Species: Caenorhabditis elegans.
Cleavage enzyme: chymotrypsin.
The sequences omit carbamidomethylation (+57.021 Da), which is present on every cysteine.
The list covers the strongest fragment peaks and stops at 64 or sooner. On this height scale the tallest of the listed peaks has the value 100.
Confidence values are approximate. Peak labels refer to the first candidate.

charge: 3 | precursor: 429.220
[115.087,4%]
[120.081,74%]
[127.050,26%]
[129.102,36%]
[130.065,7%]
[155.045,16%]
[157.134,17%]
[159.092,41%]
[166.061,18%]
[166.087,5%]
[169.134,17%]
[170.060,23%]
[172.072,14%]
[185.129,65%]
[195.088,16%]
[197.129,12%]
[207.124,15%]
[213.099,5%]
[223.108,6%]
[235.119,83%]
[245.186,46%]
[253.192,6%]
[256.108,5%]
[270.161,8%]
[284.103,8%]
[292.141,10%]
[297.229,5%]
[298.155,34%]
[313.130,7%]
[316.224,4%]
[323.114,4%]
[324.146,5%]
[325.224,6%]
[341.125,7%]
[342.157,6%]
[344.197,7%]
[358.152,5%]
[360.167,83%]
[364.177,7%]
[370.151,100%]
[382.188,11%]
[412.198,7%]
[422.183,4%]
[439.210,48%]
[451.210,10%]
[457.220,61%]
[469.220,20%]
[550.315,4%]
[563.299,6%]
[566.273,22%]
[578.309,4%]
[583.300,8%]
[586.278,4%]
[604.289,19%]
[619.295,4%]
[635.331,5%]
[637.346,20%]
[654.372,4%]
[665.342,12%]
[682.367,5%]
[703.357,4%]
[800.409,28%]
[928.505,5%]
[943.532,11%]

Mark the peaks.
166.09 -> y1, 223.11 -> y2, 360.17 -> y3, 457.22 -> y4, 604.29 -> y5, 703.36 -> y6, 800.41 -> y7, 928.51 -> y8, 172.07 -> b2, 358.15 -> b3, 583.30 -> b5, 682.37 -> b6, 342.16 -> y3-H2O, 439.21 -> y4-H2O, 155.05 -> b2-NH3, 341.13 -> b3-NH3, 469.22 -> b4-NH3, 566.27 -> b5-NH3, 665.34 -> b6-NH3, 654.37 -> a6, 292.14 -> internal PHG, 325.22 -> internal KPV, 344.20 -> internal PVF, 382.19 -> internal FPH, 578.31 -> internal PVFPH, 635.33 -> internal PVFPHG, 120.08 -> imm F, 159.09 -> imm W

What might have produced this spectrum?
GNWKPVFPHGF (firm)

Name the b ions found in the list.
b2, b3, b5 and b6.